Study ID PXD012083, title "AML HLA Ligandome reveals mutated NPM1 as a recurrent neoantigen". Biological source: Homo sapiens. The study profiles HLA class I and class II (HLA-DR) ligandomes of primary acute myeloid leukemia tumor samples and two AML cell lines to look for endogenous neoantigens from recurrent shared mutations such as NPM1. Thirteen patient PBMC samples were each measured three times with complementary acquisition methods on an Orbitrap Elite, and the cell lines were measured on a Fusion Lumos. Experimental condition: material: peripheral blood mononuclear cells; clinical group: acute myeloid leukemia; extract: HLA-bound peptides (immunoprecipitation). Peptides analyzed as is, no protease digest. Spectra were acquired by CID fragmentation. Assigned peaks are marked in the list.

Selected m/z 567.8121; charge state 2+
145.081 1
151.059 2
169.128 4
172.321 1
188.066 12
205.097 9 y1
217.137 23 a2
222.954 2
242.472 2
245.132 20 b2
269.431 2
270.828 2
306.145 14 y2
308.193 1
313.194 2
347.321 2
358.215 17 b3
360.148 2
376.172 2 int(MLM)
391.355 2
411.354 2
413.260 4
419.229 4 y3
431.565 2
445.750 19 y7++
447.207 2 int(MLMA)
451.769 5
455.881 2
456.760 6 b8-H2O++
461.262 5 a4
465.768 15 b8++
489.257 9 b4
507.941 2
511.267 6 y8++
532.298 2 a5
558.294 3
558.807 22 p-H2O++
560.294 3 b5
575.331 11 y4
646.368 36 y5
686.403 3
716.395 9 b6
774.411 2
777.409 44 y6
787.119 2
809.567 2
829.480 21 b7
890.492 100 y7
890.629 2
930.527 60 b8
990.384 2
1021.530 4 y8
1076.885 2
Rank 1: IMLMARLTW [almost certain]
PTMs: none; Elemental formula: C52H87N13O11S2; Calculated monoisotopic mass: 1133.6089 Da; Intensity explained: 87%; Backbone bonds with an ion: 8 of 8; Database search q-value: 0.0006; From protein: Protein S100-A9 (S100A9, P06702); Location: 80-88; Taxon: Homo sapiens; Precursor neutral mass: 1133.610 Da